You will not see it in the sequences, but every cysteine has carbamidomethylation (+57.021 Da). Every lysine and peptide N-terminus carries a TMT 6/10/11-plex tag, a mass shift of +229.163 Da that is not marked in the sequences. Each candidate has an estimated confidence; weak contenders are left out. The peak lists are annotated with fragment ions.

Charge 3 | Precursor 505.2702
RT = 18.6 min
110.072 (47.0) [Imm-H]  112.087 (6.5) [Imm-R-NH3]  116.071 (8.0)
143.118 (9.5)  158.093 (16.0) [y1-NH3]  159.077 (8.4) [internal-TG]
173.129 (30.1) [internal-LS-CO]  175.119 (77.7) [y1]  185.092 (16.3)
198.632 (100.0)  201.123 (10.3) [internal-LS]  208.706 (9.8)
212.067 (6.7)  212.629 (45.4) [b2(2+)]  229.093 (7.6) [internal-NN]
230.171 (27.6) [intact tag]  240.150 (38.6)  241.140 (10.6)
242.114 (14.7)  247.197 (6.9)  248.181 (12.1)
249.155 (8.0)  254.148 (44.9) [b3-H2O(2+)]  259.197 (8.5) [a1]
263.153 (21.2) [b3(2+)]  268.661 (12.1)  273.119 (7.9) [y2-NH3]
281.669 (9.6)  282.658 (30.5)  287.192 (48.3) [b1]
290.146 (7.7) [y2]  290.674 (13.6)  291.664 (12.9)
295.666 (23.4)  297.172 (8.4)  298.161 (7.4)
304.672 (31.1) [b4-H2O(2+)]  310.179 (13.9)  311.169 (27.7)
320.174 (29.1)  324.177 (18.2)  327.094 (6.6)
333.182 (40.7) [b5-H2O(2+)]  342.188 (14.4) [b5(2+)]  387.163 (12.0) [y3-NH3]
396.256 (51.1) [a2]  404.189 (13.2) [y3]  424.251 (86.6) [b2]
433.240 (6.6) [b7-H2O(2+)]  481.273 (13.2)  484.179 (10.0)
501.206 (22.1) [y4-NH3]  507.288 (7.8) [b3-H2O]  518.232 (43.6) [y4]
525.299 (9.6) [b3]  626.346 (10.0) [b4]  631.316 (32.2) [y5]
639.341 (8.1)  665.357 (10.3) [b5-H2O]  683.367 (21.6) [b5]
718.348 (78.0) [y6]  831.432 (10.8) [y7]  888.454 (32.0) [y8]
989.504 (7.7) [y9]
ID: GHTTGLSLNNDR
Confidence: 0.99
Alternative assignments: none
Mass error: +2.6 ppm
Explained intensity: 66%
Bonds covered: 11 of 11
Organism: Homo sapiens
Observed mass: 1512.789 Da

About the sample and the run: The sample under study is from Homo sapiens. Sample conditions: run type: fraction series; material: cells; fraction: 8. Proteins were cut into peptides with trypsin. The spectra come from Q Exactive HF, and fragmentation was by HCD.